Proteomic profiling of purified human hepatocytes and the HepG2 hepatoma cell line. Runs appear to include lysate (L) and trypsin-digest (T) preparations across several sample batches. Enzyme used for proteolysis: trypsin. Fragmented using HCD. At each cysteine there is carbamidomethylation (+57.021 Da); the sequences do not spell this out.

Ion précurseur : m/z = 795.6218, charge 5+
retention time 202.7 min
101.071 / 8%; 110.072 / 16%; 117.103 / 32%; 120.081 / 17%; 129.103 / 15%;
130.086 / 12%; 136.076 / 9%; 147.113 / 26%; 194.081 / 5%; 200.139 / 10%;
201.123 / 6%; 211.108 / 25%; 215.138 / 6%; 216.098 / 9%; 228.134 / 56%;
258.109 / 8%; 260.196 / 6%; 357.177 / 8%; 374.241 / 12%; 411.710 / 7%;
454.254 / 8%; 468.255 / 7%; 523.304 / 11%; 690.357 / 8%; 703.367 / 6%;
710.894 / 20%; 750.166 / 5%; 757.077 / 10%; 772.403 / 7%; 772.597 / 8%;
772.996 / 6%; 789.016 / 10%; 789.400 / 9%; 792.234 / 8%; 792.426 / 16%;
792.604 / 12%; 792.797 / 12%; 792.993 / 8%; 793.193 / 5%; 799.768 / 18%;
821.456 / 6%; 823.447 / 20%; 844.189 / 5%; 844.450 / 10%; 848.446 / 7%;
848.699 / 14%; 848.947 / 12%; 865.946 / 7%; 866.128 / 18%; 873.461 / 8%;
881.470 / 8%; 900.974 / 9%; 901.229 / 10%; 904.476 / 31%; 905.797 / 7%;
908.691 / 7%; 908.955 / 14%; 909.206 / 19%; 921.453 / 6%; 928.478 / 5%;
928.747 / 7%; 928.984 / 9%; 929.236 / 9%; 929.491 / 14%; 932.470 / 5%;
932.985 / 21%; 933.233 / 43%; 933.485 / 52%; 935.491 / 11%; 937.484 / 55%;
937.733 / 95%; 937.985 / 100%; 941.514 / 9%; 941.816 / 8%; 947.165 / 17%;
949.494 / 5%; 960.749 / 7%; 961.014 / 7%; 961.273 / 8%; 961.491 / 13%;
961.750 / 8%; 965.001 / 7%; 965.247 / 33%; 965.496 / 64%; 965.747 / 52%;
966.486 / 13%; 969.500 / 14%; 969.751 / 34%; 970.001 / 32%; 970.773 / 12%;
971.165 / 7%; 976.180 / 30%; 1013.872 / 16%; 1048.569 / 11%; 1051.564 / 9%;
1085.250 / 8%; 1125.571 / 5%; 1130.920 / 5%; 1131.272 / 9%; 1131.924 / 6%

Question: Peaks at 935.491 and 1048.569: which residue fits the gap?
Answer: A residue mass of 113.084, that of leucine or isoleucine (L/I), matches the observed gap of 113.078.

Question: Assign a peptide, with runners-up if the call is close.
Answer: VQEQVHTLLSQDQAQAARLPPQDFLDRLSSLDNLK
Reliability: 99%

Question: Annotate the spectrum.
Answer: 101.071 (imm Q), 110.072 (imm H), 120.081 (imm F), 129.103 (y1-H2O), 130.086 (y1-NH3), 147.113 (y1), 200.139 (a2), 211.108 (b2-NH3), 228.134 (b2), 260.196 (y2), 357.177 (b3), 374.241 (y3), 411.710 (b7++), 468.255 (b8++), 523.304 (y9++), 710.894 (y12++), 757.077 (y20+++), 789.400 (b14++), 799.768 (y21+++), 823.447 (y22+++), 866.128 (y23+++), 904.476 (y24+++), 929.491 (y16++), 935.491 (b8), 947.165 (y25+++), 976.180 (y26+++), 1013.872 (y27+++), 1048.569 (b9), 1051.564 (y28+++), 1085.250 (y29+++), 1130.920 (y30+++)

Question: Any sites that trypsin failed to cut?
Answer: 2 skipped, after R18 and R27.